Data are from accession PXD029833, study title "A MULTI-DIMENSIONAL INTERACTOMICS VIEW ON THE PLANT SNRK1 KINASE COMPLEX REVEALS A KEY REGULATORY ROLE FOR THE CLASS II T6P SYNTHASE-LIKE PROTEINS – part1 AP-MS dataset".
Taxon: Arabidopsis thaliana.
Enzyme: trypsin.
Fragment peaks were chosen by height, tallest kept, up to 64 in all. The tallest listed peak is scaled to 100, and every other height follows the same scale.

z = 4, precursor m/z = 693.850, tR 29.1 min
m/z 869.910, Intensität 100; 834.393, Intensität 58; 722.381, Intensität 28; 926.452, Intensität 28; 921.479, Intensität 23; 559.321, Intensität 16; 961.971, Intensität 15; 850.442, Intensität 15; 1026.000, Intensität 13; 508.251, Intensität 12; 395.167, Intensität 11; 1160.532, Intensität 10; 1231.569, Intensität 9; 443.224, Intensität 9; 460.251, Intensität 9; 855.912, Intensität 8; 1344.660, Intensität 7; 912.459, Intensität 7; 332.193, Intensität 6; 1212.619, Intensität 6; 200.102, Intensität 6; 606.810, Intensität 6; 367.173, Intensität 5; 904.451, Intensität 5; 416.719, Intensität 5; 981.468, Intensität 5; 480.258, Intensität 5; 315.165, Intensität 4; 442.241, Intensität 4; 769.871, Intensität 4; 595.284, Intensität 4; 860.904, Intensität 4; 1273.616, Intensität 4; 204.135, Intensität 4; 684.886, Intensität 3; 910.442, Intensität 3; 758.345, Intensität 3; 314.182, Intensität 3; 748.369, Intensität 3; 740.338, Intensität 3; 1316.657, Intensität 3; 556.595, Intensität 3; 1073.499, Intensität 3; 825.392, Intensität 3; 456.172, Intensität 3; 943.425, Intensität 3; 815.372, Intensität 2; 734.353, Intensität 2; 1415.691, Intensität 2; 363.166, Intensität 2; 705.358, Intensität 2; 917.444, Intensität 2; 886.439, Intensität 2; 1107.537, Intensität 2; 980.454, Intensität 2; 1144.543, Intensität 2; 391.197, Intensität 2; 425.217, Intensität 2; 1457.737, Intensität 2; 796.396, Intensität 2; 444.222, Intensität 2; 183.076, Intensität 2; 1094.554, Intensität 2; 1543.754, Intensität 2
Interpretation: AEGHISYGGALRPGEGDAIAQYVQQGK
Confidence in the match: 99%
Elemental formula: C120H186N36O40
Bond coverage: 17 of 26
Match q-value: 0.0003
Fragment assignments: 204.14 -> y2+ | 332.19 -> y3+ | 460.25 -> y4+ | 559.32 -> y5+ | 722.38 -> y6+ | 850.44 -> y7+ | 921.48 -> y8+ | 395.17 -> b4+ | 508.25 -> b5+ | 595.28 -> b6+ | 758.35 -> b7+ | 815.37 -> b8+ | 943.43 -> b10+ | 1212.62 -> b12+ | 606.81 -> b12++ | 748.37 -> b15++ | 834.39 -> b17++ | 556.60 -> b17+++ | 869.91 -> b18++ | 926.45 -> b19++ | 961.97 -> b20++ | 1026.00 -> b21++ | 1107.54 -> b22++ | 314.18 -> y3-H2O+ | 315.17 -> y3-NH3+ | 442.24 -> y4-H2O+ | 443.22 -> y4-NH3+ | 705.36 -> y6-NH3+ | 904.45 -> y8-NH3+ | 183.08 -> b2-H2O+ | 740.34 -> b7-H2O+ | 825.39 -> b17-H2O++ | 860.90 -> b18-H2O++ | 917.44 -> b19-H2O++ | 367.17 -> a4+ | 480.26 -> a5+ | 200.10 -> internal AQ | 363.17 -> internal AQY | 391.20 -> internal QYV | 456.17 -> internal PGEGD